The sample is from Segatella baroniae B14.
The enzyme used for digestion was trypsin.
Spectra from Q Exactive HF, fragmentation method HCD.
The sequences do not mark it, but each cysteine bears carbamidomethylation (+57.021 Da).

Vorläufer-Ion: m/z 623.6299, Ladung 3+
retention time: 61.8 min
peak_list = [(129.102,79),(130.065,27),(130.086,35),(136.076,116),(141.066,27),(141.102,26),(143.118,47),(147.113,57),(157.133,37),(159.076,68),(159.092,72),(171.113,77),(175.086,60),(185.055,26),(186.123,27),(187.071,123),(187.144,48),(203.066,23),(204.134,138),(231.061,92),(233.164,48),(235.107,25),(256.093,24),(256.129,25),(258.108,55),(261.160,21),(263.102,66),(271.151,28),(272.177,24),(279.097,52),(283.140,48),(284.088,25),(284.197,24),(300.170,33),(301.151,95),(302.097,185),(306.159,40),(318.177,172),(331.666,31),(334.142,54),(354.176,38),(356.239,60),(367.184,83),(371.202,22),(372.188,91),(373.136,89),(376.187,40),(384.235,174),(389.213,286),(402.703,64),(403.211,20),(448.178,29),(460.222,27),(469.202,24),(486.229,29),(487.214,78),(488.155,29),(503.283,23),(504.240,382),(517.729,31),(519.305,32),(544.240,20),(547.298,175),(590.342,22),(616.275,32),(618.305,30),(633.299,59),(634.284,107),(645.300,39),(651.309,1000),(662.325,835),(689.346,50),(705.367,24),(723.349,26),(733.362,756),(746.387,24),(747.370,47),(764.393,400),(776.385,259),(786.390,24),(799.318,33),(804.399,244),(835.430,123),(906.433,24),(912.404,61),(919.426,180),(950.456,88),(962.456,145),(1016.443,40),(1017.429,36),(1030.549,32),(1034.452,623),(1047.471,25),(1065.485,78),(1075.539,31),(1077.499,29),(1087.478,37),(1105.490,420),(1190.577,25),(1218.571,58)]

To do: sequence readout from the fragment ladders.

The 3+ precursor ion, m/z 623.6299, has neutral mass 1867.868 Da.

Series: y; read from: C-terminus; start: water plus a proton (19.018):
y1 147.113: +128.095 = K
y2 204.134: +57.021 = G
y3 318.177: +114.043 = N
y4 389.213: +71.036 = A
y5 504.240: +115.027 = D
y6 651.309: +147.069 = F
y7 764.393: +113.084 = L/I
y8 835.430: +71.037 = A
y9 950.456: +115.026 = D
y10 1065.485: +115.029 = D
Mass difference, last y ion to MH+: 803.39 = a gap that this step does not resolve

In the b series, reading runs from the N-terminus and begins at a proton (1.007):
b2 271.151: +270.144 = possibly N + R
b3 384.235: +113.084 = L/I
b4 547.298: +163.063 = Y
b5 662.325: +115.027 = D
b6 733.362: +71.037 = A
b7 804.399: +71.037 = A
b8 919.426: +115.027 = D
b9 1034.452: +115.026 = D
b10 1105.490: +71.038 = A
b11 1218.571: +113.081 = L/I

Together the steps give [gap 270.144]LYDAADDALFDANGK, with each open stretch written as its mass. L is written for L/I.

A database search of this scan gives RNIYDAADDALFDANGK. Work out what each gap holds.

270.144: RN, 270.144 by calculation
Calculated mass 1867.870 Da; observed 1867.868 Da.

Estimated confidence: 0.99
Ions assigned:
| m/z | ion |
|---|---|
| 651.309 | y6 |
| 662.325 | b5 |
| 733.362 | b6 |
| 1034.452 | b9 |
| 1105.490 | b10 |
| 764.393 | y7 |
| 504.240 | y5 |
| 389.213 | y4 |
| 804.399 | b7 |
| 302.097 | int. ADD |
| 919.426 | b8 |
| 547.298 | b4 |
| 384.235 | b3 |
| 318.177 | y3 |
| 204.134 | y2 |
| 835.430 | y8 |
| 187.071 | int. DA |
| 136.076 | Y immonium |
| 634.284 | y6-NH3 |
| 301.151 | y3-NH3 |
| 231.061 | int. DD |
| 372.188 | y4-NH3 |
| 373.136 | int. DAAD |
| 950.456 | y9 |
| 367.184 | b6++ |
| 129.102 | y1-H2O |
| 487.214 | y5-NH3 |
| 1065.485 | y10 |
| 159.076 | int. DA-CO |
| 263.102 | int. FD |
| 402.703 | b7++ |
| 356.239 | a3 |
| 633.299 | y6-H2O |
| 1218.571 | b11 |
| 147.113 | y1 |
| 258.108 | int. DAA |
| 334.142 | int. FDA |
| 279.097 | int. YD |
| 233.164 | int. LF-CO |
| 747.370 | y7-NH3 |
| 1016.443 | b9-H2O |
| 376.187 | int. LFD |
| 645.300 | b5-NH3 |
| 1087.478 | b10-H2O |
| 1017.429 | b9-NH3 |
| 130.086 | y1-NH3 |
| 519.305 | a4 |
| 517.729 | b9++ |
| 331.666 | b5++ |
| 486.229 | y5-H2O |
| 1077.499 | a10 |
| 448.178 | int. FDAN |
| 271.151 | b2 |
| 186.123 | y2-H2O |
| 235.107 | int. FD-CO |
| 1190.577 | a11 |
| 1047.471 | y10-H2O |
| 705.367 | a6 |
| 786.390 | b7-H2O |
| 746.387 | y7-H2O |
| 203.066 | int. DD-CO |
| 371.202 | y4-H2O |
| 261.160 | int. LF |
| 544.240 | b10-H2O++ |
Likely co-fragmented peptide: VALWSADDLQK/2 at m/z 623.33, with b2 171.113, b3 284.197, y4 503.283, y5 618.305, y6 689.346, y8 962.456, y9 1075.539